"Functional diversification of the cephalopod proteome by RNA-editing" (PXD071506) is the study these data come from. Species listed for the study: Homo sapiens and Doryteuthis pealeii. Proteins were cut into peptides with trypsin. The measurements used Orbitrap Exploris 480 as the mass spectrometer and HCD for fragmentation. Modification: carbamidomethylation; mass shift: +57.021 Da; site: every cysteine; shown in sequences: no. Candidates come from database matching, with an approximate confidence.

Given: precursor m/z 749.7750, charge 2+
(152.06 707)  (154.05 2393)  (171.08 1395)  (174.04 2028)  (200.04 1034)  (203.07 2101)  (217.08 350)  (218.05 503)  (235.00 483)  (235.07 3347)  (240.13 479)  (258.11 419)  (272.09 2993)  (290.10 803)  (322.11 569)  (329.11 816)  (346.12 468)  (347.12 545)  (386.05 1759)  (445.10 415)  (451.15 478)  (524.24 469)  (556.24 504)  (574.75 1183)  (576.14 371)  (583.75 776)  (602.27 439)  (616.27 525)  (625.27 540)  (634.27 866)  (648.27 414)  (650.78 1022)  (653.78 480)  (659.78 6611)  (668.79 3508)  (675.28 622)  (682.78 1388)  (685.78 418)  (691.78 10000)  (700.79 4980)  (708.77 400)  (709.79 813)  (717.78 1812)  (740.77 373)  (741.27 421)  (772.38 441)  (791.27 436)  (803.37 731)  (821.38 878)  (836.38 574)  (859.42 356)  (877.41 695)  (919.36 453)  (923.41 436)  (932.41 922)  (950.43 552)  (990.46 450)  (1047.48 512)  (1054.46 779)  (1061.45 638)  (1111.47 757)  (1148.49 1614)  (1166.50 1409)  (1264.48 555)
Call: SM[Oxidation]SEEKKSMGSS[Phospho]D, probability 0.70; else SM[Oxidation]SEEKKSMGS[Phospho]SD, probability 0.25
The site of the modification is ambiguous.
Explained peaks (top candidate): 171.08 = b2-CH4SO+, 203.07 = y2-H3PO4+, 235.07 = b2+, 258.11 = b3-CH4SO+, 290.10 = y3-H3PO4+, 322.11 = b3+, 346.12 = internal SEE, 347.12 = y4-H3PO4+, 445.10 = y4+, 451.15 = b4+, 556.24 = b10++, 576.14 = y5+, 583.75 = y11-H3PO4++, 634.27 = b12-H3PO4++, 700.79 = p-H3PO4++, 717.78 = p-CH4SO++, 740.77 = p-H2O++, 741.27 = p-NH3++, 791.27 = y7+, 821.38 = y8-H3PO4+, 836.38 = b7+, 859.42 = b8-CH4SO+, 919.36 = y8+, 923.41 = b8+, 950.43 = y9-H3PO4+, 990.46 = b9-CH4SO+, 1047.48 = b10-CH4SO+, 1054.46 = b9+, 1111.47 = b10+, 1166.50 = y11-H3PO4+, 1264.48 = y11+